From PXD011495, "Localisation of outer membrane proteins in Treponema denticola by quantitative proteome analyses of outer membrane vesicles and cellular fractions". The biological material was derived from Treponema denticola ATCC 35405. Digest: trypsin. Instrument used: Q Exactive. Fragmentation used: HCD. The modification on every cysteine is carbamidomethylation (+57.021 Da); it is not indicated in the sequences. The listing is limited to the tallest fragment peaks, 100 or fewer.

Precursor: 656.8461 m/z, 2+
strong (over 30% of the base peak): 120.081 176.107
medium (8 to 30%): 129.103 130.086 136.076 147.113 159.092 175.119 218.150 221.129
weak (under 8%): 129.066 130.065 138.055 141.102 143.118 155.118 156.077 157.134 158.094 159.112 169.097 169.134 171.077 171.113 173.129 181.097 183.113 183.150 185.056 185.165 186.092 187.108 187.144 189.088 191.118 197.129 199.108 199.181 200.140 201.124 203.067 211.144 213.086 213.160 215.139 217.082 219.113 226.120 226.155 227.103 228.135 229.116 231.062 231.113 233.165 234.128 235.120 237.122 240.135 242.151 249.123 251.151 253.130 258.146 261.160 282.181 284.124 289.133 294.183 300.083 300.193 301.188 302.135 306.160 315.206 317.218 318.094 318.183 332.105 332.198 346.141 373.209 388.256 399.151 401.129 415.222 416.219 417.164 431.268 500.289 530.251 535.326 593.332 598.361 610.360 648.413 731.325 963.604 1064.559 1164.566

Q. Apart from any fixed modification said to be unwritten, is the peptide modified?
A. No, nothing to report.

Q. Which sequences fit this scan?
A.
1. FTDDSVLFAVAK 0.99

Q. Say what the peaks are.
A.
120.081 F immonium
129.103 y1-H2O
130.086 y1-NH3
147.113 y1
200.140 y2-H2O
201.124 y2-NH3
218.150 y2
221.129 a2
231.113 b2-H2O
242.151 internal-AVA
249.123 b2
284.124 internal-DSV-H2O
300.083 internal-DDS-H2O
300.193 y3-NH3
302.135 internal-DSV
317.218 y3
318.094 internal-DDS
318.183 internal-FAV
332.198 internal-LFA
346.141 b3-H2O
388.256 y4
415.222 internal-DSVL
417.164 internal-DDSV
431.268 internal-VLFA
535.326 y5
648.413 y6
1064.559 y10

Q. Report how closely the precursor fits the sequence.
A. Calc. m/z 656.8428, error +5.0 ppm.

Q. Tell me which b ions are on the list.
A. b2.

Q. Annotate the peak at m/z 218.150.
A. Identity of m/z 218.150: y2 - the last 2 residues (AK), charge 1+.

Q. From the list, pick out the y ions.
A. y1, y2, y3, y4, y5, y6 and y10.